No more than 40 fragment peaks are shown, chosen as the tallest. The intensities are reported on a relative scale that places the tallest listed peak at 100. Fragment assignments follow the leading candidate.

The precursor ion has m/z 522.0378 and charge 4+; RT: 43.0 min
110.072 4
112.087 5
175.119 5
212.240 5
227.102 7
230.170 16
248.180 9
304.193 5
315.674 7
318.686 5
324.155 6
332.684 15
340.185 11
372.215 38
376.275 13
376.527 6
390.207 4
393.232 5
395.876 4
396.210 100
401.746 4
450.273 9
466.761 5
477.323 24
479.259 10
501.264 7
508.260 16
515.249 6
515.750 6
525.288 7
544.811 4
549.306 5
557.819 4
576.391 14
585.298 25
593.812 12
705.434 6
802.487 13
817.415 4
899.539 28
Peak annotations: 112.087 is immonium R-17, 227.102 is internal PE, 230.170 is whole tag, 324.155 is internal PPE, 332.684 is b3^2+, 376.275 is y1, 393.232 is b1, 396.210 is b8^3+, 401.746 is y5^2+, 450.273 is y6^2+, 477.323 is y2, 479.259 is b6-17^2+, 508.260 is b2, 576.391 is y3, 585.298 is b8-17^2+, 593.812 is b8^2+, 705.434 is y4, 802.487 is y5, 899.539 is y6
Putative IDs: {"[TMT6plex]-YDRPGRPDPPEVTK[TMT6plex]": "99%"}
Modified residues: a TMT 6/10/11-plex tag on the N-terminus and a TMT 6/10/11-plex tag on K14; Chemical formula: C87[13C]8H151N23[15N]2O27; Precursor mass error: -9.5 ppm; Matched intensity: 68%; Source protein: Titin (TTN, A0A5F5PKC5); Protein positions: 19283-19296; Neutral mass: 2084.122 Da; Residues the ladder does not order: P4-D8

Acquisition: Source organism: Equus caballus. Conditions of this sample: strain: Thoroughbred; material: gluteus medius muscle; mixed groups: 5 RER-susceptible and 5 control horses in one TMT11 multiplex. Peptides were generated by digestion with trypsin. The instrument was Q Exactive HF.